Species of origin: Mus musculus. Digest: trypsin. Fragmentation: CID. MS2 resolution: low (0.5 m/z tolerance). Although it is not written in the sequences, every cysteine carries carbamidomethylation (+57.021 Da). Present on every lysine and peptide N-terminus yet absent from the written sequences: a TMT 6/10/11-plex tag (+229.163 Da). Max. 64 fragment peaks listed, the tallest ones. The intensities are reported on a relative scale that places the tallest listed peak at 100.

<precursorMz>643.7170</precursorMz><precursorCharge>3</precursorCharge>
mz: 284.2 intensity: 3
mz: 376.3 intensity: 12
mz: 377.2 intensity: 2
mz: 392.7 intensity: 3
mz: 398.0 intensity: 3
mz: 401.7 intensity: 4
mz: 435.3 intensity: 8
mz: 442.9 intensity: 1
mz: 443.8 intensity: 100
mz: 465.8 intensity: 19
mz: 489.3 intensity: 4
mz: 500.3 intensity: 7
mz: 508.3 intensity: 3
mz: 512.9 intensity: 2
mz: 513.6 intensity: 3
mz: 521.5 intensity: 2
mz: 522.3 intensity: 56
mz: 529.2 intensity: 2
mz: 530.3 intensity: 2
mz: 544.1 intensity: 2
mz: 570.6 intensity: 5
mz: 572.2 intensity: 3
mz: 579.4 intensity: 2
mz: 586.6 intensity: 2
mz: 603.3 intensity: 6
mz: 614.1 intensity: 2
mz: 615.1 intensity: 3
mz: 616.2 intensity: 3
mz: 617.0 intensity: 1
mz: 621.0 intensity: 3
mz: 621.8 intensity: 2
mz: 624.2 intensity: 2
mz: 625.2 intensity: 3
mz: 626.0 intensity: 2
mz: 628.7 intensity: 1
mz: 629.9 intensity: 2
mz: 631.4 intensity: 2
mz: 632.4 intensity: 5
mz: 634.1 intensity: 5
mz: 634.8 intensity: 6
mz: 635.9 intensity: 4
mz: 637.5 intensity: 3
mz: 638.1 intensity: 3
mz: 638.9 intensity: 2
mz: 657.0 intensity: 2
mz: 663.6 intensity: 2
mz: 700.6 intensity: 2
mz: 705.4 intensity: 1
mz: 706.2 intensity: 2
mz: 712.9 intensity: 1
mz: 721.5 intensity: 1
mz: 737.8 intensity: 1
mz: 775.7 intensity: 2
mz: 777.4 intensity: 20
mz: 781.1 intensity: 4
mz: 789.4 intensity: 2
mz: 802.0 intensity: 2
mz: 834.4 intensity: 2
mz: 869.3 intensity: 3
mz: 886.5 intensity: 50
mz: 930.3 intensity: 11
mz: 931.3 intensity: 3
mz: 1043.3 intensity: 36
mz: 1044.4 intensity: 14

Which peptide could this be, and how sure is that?
1. LSVSWQIPWNLK (prob. 0.99)

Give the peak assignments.
ion	m/z
y_1	376.3
y_2	489.3
y_3	603.3
y_4	789.4
y_5	886.5
y_5++	443.8
y_6++	500.3
b_6	930.3
b_6++	465.8
b_7	1043.3
b_7++	522.3
b_11++	777.4
y_1 13C	377.2
b_6 13C	931.3
b_7 13C	1044.4

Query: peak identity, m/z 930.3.
The peak at m/z 930.3 is assigned to b_6, which represents the first 6 residues (LSVSWQ), charge 1+.